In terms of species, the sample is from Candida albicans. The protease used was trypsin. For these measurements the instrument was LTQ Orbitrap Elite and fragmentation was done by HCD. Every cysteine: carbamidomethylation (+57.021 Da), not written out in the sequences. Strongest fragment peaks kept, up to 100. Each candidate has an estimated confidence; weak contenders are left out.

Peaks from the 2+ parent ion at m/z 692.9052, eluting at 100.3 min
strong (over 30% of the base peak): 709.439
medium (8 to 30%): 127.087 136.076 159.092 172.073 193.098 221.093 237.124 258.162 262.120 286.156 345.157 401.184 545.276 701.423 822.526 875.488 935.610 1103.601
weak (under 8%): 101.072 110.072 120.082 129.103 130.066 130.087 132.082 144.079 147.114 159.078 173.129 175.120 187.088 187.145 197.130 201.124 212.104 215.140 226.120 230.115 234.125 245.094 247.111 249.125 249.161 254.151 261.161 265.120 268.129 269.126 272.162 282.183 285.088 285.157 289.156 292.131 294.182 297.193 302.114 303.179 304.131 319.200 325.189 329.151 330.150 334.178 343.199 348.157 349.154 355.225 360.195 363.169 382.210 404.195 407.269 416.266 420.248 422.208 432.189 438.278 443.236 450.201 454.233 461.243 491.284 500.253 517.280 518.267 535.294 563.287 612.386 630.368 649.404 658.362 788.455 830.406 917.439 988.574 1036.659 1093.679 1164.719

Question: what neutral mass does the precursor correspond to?
The value is 1383.796 Da, the product of (m/z − 1.00728) and 2.

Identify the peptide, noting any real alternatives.
1) GYAGTLLPPVIQR - 99%

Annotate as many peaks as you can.
709.439  y6
136.076  imm Y
822.526  y7
193.098  a2
221.093  b2
935.610  y8
545.276  b6-H2O
286.156  y2-NH3
355.225  y6^2
1093.679  y10
175.120  y1
292.131  b3
612.386  y5
254.151  internal GTL-H2O
432.189  b5-H2O
658.362  b7-H2O
215.140  internal TL
1036.659  y9
294.182  internal PPV
230.115  internal AGT
212.104  internal AGT-H2O
407.269  internal LPPV
187.145  internal TL-CO
197.130  internal PV
349.154  b4
563.287  b6
343.199  internal AGTL
450.201  b5
1164.719  y11
535.294  a6
303.179  y2
159.078  internal GT
272.162  internal GTL
422.208  a5
101.072  imm Q
416.266  y3

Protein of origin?
Glycine cleavage system P protein (GCV2, A0A1D8PE97), residues 117 to 129.

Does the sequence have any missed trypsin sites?
There are none.

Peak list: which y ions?
y1, y2, y3, y5, y6, y7, y8, y9, y10 and y11.